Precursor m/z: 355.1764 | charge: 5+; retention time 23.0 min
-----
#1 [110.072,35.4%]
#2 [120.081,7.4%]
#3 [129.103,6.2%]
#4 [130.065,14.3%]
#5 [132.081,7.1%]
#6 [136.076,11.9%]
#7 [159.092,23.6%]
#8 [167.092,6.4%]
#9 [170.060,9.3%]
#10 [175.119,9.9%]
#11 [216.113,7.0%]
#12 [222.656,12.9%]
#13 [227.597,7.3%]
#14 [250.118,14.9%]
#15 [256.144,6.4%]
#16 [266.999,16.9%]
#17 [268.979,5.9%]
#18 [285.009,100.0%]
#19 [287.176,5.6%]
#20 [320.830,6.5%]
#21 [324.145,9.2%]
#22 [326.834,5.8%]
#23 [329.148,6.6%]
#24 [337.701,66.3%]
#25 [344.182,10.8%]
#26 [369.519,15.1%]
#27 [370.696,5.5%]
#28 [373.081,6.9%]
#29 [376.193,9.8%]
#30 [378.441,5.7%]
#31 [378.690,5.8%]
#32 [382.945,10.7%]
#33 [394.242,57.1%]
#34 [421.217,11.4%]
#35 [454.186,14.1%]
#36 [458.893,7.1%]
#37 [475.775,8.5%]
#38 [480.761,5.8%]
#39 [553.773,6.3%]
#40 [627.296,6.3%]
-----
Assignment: GWHWVGAHTLGH(+57.02)NSR
Chance of being right: 70%
Annotation: imm. H 110.072, imm. W 159.092, y(1) 175.119, a(2) 216.113, y(8)+++ 326.834, y(10)+++ 369.519, y(6)++ 370.696, y(3) 376.193, y(7)++ 421.217, y(10)++ 553.773, y(5) 627.296

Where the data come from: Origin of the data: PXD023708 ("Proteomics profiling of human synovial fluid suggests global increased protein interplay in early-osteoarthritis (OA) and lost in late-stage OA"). Species sampled: Homo sapiens. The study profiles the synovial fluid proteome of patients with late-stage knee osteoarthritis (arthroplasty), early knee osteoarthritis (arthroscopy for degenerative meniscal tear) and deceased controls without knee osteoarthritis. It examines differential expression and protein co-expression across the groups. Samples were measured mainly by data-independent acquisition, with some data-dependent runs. Sample details: material: synovial fluid; clinical group: knee osteoarthritis. The proteins were cleaved with trypsin. Instrument = Q Exactive HF-X; fragmentation = HCD.